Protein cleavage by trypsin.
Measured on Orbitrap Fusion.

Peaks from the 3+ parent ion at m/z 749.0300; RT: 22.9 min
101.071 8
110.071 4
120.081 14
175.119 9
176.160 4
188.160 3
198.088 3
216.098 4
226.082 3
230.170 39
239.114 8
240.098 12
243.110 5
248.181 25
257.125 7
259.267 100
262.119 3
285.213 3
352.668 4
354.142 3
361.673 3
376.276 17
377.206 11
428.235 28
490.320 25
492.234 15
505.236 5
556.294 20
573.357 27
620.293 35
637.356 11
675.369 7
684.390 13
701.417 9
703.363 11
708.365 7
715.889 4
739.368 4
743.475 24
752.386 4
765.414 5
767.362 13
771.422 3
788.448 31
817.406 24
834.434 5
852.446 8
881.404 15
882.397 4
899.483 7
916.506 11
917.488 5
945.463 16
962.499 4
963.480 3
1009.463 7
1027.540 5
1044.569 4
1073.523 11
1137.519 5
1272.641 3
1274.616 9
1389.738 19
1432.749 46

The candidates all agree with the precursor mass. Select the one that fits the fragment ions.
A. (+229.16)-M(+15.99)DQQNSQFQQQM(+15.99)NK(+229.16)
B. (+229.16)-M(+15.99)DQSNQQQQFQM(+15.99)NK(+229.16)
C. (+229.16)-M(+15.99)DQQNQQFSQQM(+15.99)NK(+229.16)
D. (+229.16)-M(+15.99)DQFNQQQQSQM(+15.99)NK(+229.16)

(D)
Matched b and y ions by option: 7 for A, 7 for B, 7 for C and 12 for D.

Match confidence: very strong, 99%
Labelled peaks: 101.071 [Imm-Q], 120.081 [Imm-F], 230.170 [intact tag], 376.276 [y1], 377.206 [b1], 428.235 [b2-CH4SO], 490.320 [y2], 492.234 [b2], 556.294 [b3-CH4SO], 573.357 [y3-CH4SO], 620.293 [b3], 637.356 [y3], 701.417 [y4-CH4SO], 703.363 [b4-CH4SO], 739.368 [a4], 765.414 [y4], 767.362 [b4], 788.448 [y5-CH4SO], 817.406 [b5-CH4SO], 834.434 [y5-H2O], 852.446 [y5], 881.404 [b5], 916.506 [y6-CH4SO], 945.463 [b6-CH4SO], 962.499 [y6-H2O], 963.480 [y6-NH3], 1009.463 [b6], 1044.569 [y7-CH4SO], 1073.523 [b7-CH4SO], 1137.519 [b7]